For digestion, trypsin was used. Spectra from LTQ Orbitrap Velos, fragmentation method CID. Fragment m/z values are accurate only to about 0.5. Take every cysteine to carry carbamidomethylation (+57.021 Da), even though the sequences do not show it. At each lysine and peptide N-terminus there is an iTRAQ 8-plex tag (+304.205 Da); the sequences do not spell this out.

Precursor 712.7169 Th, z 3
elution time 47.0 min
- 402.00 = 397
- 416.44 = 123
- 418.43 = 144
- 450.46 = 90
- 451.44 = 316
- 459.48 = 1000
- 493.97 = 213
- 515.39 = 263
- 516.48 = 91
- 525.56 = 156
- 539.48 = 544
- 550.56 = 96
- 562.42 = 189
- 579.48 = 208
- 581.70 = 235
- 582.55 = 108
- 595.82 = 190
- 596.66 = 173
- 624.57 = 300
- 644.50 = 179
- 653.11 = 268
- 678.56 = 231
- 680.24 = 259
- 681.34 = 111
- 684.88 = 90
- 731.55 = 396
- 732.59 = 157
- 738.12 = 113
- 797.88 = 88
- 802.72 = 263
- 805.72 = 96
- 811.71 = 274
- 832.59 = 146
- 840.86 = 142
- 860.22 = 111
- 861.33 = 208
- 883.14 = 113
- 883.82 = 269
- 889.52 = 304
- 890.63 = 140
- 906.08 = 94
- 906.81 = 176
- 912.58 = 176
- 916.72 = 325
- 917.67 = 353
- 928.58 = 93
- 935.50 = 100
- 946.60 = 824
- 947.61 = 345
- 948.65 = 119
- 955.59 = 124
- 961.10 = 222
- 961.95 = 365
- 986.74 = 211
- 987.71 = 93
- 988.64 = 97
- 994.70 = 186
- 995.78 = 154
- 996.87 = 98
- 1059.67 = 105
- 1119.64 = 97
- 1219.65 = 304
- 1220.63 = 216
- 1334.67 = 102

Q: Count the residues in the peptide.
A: Length: 16 residues.

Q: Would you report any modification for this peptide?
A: No reportable modification.

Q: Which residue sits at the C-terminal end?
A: Arginine, i.e. R.

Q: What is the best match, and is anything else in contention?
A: LRLDDCLGGTSEVIQR (very strong)

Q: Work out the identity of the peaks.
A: 402.00 -> b4²⁺, 416.44 -> y3, 418.43 -> b1, 459.48 -> b5²⁺, 515.39 -> y4, 516.48 -> y4 13C, 539.48 -> b6²⁺, 624.57 -> b8²⁺, 644.50 -> y5, 653.11 -> b9²⁺, 731.55 -> y6, 732.59 -> y6 13C, 738.12 -> b11-H2O²⁺, 802.72 -> b4 or b12-H2O²⁺, 811.71 -> b12²⁺, 832.59 -> y7, 860.22 -> y15²⁺, 861.33 -> b13²⁺, 889.52 -> y8, 890.63 -> y8 13C, 917.67 -> b5 or b14²⁺, 946.60 -> y9, 947.61 -> y9 13C, 1059.67 -> y10 or b6-H2O, 1219.65 -> y11, 1220.63 -> y11 13C, 1334.67 -> y12

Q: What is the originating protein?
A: SIN3 transcription regulator family member B (Sin3b, A0ABK0LBX2, Rattus norvegicus), residues 868 to 883 (not unique: other genes encoding it, 1).

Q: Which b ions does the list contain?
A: b1, b4, b5, b6, b8, b9, b12 and b13.